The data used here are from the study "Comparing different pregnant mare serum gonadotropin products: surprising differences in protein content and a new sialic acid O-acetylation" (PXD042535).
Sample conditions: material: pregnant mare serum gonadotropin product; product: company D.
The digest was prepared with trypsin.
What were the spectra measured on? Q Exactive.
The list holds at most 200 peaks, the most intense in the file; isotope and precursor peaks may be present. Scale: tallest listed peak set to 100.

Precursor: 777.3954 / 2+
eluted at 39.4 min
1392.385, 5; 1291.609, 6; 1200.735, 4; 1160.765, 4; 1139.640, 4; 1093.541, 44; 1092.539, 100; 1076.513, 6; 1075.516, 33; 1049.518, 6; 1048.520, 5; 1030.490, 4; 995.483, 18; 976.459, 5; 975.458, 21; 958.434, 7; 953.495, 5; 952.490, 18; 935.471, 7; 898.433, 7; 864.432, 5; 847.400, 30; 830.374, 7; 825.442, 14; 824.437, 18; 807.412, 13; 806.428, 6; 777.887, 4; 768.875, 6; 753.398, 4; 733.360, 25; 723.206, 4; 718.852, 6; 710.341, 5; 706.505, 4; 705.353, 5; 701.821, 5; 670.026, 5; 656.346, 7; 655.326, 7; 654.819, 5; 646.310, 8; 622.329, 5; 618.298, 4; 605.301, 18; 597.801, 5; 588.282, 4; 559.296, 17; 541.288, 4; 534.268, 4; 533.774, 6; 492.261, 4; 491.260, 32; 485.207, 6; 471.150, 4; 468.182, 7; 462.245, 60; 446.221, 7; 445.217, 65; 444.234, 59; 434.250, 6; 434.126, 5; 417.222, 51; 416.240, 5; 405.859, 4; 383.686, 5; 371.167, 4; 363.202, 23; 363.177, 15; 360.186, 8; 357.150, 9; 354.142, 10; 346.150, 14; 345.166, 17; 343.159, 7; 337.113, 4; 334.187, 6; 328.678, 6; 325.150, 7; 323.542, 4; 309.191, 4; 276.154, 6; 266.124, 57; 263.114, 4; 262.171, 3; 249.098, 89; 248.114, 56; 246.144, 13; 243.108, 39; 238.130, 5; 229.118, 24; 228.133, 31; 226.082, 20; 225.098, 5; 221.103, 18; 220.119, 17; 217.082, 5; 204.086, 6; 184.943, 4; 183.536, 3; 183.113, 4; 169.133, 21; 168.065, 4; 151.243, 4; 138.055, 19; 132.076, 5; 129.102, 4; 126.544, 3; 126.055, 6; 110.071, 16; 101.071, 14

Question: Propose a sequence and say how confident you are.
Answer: QHPVPPPAQNQNQV (0.99)

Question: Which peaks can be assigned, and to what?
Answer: 101.071 a1 | 110.071 immonium H | 228.133 y2-H2O | 229.118 y2-NH3 | 238.130 a2 | 243.108 internal QN | 246.144 y2 | 248.114 b2-H2O | 249.098 b2-NH3 | 266.124 b2 | 334.187 internal HPV | 343.159 y3-NH3 | 345.166 b3-H2O | 346.150 b3-NH3 | 357.150 internal NQN | 360.186 y3 | 363.177 b3 | 363.202 internal PPPA | 371.167 internal QNQ | 434.250 a4 | 444.234 b4-H2O | 445.217 b4-NH3 | 446.221 b4-NH3+i | 462.245 b4 | 485.207 internal QNQN | 491.260 internal PPPAQ | 492.261 internal PPPAQ+i | 533.774 b10^2 | 541.288 b5-H2O | 559.296 b5 | 597.801 b11^2 | 605.301 internal PPPAQN | 646.310 b12-NH3^2 | 654.819 b12^2 | 655.326 b12^2+i | 656.346 b6 | 710.341 b13-NH3^2 | 718.852 b13^2 | 753.398 b7 | 768.875 prec-NH3^2 | 806.428 b8-H2O | 807.412 b8-NH3 | 824.437 b8 | 825.442 b8+i | 898.433 y8 | 935.471 b9-NH3 | 952.490 b9 | 953.495 b9+i | 995.483 y9 | 1048.520 b10-H2O | 1049.518 b10-NH3 | 1075.516 y10-NH3 | 1076.513 y10-NH3+i | 1092.539 y10 | 1093.541 y10+i | 1291.609 b12-NH3

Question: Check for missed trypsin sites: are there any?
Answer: Zero.

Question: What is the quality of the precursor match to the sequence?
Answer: Expected m/z 777.3946; deviation +1.0 ppm.